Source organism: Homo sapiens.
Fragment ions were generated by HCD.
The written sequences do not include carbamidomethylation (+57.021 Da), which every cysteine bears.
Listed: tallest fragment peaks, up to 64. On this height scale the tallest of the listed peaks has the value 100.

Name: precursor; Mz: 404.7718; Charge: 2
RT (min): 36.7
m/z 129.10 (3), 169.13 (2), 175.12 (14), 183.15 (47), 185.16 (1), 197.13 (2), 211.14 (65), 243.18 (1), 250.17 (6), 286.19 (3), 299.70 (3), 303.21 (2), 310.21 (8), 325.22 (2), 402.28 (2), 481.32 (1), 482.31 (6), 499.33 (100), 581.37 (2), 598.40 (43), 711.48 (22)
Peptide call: PLVPVKR
Certainty: almost certain
Modified residues: none | Elemental formula: C38H69N11O8 | Monoisotopic mass: 807.5331 Da | Precursor mass error: -5.0 ppm | Bonds covered: 6 of 6 | Protein match: U5 small nuclear ribonucleoprotein 40 kDa protein (SNRNP40, Q96DI7) | Measured neutral mass: 807.529 Da
Peak annotations:
m/z 499.33: y4
m/z 211.14: b2
m/z 183.15: a2
m/z 598.40: y5
m/z 711.48: y6
m/z 175.12: y1
m/z 310.21: b3
m/z 482.31: y4-NH3
m/z 250.17: y4²⁺
m/z 299.70: y5²⁺
m/z 286.19: y2-NH3
m/z 402.28: y3
m/z 581.37: y5-NH3
m/z 325.22: internal PVK
m/z 303.21: y2
m/z 197.13: internal VP
m/z 169.13: internal VP-CO
m/z 481.32: y4-H2O